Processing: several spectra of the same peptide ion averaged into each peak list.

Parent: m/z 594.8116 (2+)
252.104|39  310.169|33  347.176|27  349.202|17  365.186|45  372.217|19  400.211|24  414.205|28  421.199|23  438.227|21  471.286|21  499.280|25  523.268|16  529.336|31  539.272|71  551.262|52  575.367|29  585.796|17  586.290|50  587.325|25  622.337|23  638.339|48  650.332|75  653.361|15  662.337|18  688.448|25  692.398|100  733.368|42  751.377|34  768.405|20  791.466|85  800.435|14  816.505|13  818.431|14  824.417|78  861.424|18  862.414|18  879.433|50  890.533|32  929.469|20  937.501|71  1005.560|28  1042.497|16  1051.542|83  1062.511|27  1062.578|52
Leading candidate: HNLWVTQYK (very high)
Modified residues: none | Calculated mass: 1187.6087 Da | Order not fixed by the main ion series: none
Fragment ions: 252.104 [b(2)]; 310.169 [y(2)]; 347.176 [b(3)-H2O]; 365.186 [b(3)]; 414.205 [internal NLW]; 421.199 [y(3)-NH3]; 438.227 [y(3)]; 523.268 [a(4)]; 539.272 [y(4)]; 551.262 [b(4)]; 585.796 [p-H2O++]; 586.290 [p-NH3++]; 622.337 [a(5)]; 638.339 [y(5)]; 650.332 [b(5)]; 733.368 [b(6)-H2O]; 751.377 [b(6)]; 824.417 [y(6)]; 861.424 [b(7)-H2O]; 862.414 [b(7)-NH3]; 879.433 [b(7)]; 937.501 [y(7)]; 1042.497 [b(8)]; 1051.542 [y(8)]

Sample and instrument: Sample source (organism): Zea mays. Fragmentation was carried out by CID.